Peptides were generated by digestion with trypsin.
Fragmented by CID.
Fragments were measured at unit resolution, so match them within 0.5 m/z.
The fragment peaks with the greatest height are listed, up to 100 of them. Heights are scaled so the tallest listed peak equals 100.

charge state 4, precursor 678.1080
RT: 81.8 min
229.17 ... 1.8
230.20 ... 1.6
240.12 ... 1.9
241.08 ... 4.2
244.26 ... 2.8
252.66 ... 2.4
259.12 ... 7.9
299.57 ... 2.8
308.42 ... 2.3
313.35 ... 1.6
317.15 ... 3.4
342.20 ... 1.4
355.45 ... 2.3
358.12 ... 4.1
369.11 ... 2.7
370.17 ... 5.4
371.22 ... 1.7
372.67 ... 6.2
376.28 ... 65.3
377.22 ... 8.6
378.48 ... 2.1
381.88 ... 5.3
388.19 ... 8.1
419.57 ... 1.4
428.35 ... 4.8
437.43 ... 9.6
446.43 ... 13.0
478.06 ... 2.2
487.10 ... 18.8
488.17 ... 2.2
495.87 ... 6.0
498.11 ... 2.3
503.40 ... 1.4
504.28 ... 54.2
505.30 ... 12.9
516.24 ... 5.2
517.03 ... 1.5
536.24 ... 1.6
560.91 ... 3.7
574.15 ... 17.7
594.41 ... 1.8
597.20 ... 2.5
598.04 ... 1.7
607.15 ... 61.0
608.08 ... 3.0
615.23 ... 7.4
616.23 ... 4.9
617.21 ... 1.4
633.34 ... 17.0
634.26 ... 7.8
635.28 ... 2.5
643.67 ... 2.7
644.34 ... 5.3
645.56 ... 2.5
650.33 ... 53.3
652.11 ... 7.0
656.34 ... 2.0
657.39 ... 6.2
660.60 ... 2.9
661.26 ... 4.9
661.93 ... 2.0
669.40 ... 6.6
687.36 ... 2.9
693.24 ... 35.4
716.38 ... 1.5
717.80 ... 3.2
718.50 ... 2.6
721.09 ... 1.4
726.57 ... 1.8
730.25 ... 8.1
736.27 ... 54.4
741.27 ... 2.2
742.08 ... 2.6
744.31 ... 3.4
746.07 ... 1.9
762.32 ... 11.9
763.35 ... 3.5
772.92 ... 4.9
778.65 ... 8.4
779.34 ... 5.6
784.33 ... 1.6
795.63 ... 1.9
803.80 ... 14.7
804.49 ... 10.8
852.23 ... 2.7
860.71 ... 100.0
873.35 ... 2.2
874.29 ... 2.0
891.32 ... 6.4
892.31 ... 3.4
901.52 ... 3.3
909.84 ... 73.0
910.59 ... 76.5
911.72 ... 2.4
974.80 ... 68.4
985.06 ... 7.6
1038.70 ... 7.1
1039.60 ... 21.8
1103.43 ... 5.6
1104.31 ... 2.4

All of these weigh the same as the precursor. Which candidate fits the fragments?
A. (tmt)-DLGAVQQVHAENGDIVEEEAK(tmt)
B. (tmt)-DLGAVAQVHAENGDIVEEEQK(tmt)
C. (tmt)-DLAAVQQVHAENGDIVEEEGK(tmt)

B, which is (tmt)-DLGAVAQVHAENGDIVEEEQK(tmt). Matching the b and y ions to the spectrum gives 3 for A, 22 for B and 3 for C.

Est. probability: 99%
Labelled peaks: y1 376.28; y1+i 377.22; y5^2 446.43; y2 504.28; y2+i 505.30; y3 633.34; y3+i 634.26; y4 762.32; y4+i 763.35; b14^2 803.80; b15^2 860.71; y5 891.32; y5+i 892.31; b16^2 909.84; b17^2 974.80